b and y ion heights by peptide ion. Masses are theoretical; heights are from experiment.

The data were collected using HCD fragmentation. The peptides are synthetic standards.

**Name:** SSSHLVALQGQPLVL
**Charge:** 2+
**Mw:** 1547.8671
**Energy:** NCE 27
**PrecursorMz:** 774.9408
132.102 (1) <y1>
175.071 (1) <b2>
231.170 (25) <y2>
344.254 (2) <y3>
398.222 (3) <b8^2>
399.162 (4) <b4>
441.307 (83) <y4>
462.251 (17) <b9^2>
490.762 (7) <b10^2>
512.246 (18) <b5>
554.791 (46) <b11^2>
569.366 (1) <y5>
603.317 (54) <b12^2>
611.315 (35) <b6>
626.387 (1) <y6>
659.859 (27) <b13^2>
682.352 (28) <b7>
709.394 (11) <b14^2>
754.446 (3) <y7>
795.436 (33) <b8>
923.495 (26) <b9>
938.567 (1) <y9>
980.516 (10) <b10>
1108.575 (100) <b11>
1205.627 (1) <b12>
1318.711 (10) <b13>
1417.780 (1) <b14>

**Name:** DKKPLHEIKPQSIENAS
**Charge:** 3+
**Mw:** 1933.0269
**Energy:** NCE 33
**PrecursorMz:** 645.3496
106.050 (100) <y1>
177.087 (71) <y2>
244.129 (58) <b2>
291.130 (13) <y3>
360.214 (34) <b6^2>
372.224 (32) <b3>
420.173 (4) <y4>
424.735 (28) <b7^2>
481.277 (17) <b8^2>
545.324 (13) <b9^2>
582.361 (8) <b5>
657.880 (21) <b11^2>
701.396 (38) <b12^2>
719.420 (25) <b6>
757.938 (54) <b13^2>
781.912 (4) <y14^2>
822.459 (81) <b14^2>
845.400 (5) <y8>
845.960 (4) <y15^2>
848.462 (17) <b7>
879.481 (68) <b15^2>
914.999 (18) <b16^2>
961.547 (22) <b8>
1089.641 (14) <b9>

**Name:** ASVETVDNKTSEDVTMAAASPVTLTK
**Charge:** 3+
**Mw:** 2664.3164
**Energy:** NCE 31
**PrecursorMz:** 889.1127
147.113 (24) <y1>
248.160 (23) <y2>
258.145 (8) <b3>
361.245 (13) <y3>
387.187 (16) <b4>
462.292 (38) <y4>
488.235 (16) <b5>
658.413 (65) <y6>
688.812 (45) <b13^2>
702.330 (15) <b7>
738.347 (12) <b14^2>
745.445 (84) <y7>
788.870 (44) <b15^2>
816.483 (83) <y8>
887.520 (99) <y9>
944.468 (12) <b9>
958.557 (100) <y10>
982.504 (13) <y19^2>
1089.552 (36) <y21^2>
1190.645 (34) <y12>
1261.591 (13) <b12>
1376.618 (18) <b13>

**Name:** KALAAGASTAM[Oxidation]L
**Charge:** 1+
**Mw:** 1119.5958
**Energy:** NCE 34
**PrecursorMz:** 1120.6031
200.139 (8) <b2>
279.137 (41) <y2>
313.223 (20) <b3>
350.174 (20) <y3>
451.222 (9) <y4>
455.298 (64) <b5>
512.319 (50) <b6>
538.254 (8) <y5>
583.356 (100) <b7>
666.313 (8) <y7>
670.388 (46) <b8>
737.350 (9) <y8>
771.436 (37) <b9>
808.387 (5) <y9>
842.473 (67) <b10>
989.508 (11) <b11>

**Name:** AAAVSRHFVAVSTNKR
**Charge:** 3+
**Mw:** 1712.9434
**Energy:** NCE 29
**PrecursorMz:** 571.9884
143.081 (30) <b2>
175.119 (20) <y1>
214.119 (21) <b3>
259.656 (1) <y4^2>
303.172 (8) <y5^2>
303.214 (2) <y2>
313.187 (2) <b4>
347.193 (27) <b7^2>
352.706 (7) <y6^2>
388.225 (8) <y7^2>
417.257 (3) <y3>
420.727 (82) <b8^2>
437.759 (5) <y8^2>
470.262 (67) <b9^2>
505.780 (69) <b10^2>
511.293 (5) <y9^2>
518.305 (12) <y4>
555.314 (12) <b11^2>
556.320 (8) <b6>
579.823 (3) <y10^2>
598.830 (4) <b12^2>
605.337 (70) <y5>
657.873 (6) <y11^2>
693.379 (44) <b7>
701.389 (52) <y12^2>
704.405 (43) <y6>
750.923 (43) <y13^2>
770.423 (3) <b15^2>
775.442 (93) <y7>
786.442 (100) <y14^2>
821.960 (15) <y15^2>
840.448 (10) <b8>
874.510 (27) <y8>
939.516 (5) <b9>
1010.553 (5) <b10>
1021.579 (3) <y9>